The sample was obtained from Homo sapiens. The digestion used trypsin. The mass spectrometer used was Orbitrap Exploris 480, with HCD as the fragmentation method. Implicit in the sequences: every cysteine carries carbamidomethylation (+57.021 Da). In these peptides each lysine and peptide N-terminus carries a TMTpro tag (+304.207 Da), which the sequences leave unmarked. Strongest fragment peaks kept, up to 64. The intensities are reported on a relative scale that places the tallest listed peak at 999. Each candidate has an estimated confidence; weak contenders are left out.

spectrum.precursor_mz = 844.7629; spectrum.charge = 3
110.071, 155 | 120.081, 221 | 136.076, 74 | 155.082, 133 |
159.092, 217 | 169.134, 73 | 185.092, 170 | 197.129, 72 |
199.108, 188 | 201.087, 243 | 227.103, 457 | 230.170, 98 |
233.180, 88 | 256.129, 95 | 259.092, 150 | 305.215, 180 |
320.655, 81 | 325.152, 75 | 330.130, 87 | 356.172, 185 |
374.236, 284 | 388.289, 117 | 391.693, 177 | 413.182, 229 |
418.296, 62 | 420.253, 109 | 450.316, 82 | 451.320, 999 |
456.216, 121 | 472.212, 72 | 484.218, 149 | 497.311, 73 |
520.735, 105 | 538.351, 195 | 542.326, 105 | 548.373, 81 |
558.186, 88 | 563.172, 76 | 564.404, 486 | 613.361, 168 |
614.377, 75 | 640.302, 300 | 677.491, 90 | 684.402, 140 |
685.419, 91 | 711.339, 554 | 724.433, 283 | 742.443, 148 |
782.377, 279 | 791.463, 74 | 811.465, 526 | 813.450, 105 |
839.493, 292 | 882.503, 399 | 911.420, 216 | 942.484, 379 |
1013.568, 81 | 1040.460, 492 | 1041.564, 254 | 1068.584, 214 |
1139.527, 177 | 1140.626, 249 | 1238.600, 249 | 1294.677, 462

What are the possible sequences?
S(+79.97)PAAAEEVVPEWASCLK 99%

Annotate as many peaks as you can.
159.09 [immonium W]; 169.13 [VP-CO internal]; 197.13 [VP internal]; 199.11 [PE-CO internal]; 201.09 [AE internal]; 227.10 [PE internal]; 259.09 [EE internal]; 305.22 [tag ion]; 330.13 [AEE internal]; 413.18 [PEW internal]; 451.32 [y1+]; 472.21 [b1+]; 484.22 [PEWA internal]; 542.33 [b3-H3PO4+]; 564.40 [y2+]; 613.36 [b4-H3PO4+]; 640.30 [b3+]; 684.40 [b5-H3PO4+]; 711.34 [b4+]; 724.43 [y3+]; 782.38 [b5+]; 811.47 [y4+]; 813.45 [b6-H3PO4+]; 882.50 [y5+]; 911.42 [b6+]; 942.48 [b7-H3PO4+]; 1040.46 [b7+]; 1068.58 [y6+]; 1139.53 [b8+]; 1140.63 [b9-H3PO4+]; 1238.60 [b9+]; 1294.68 [y8+]

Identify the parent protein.
Synaptopodin (SYNPO, Q8N3V7), residues 685 to 701.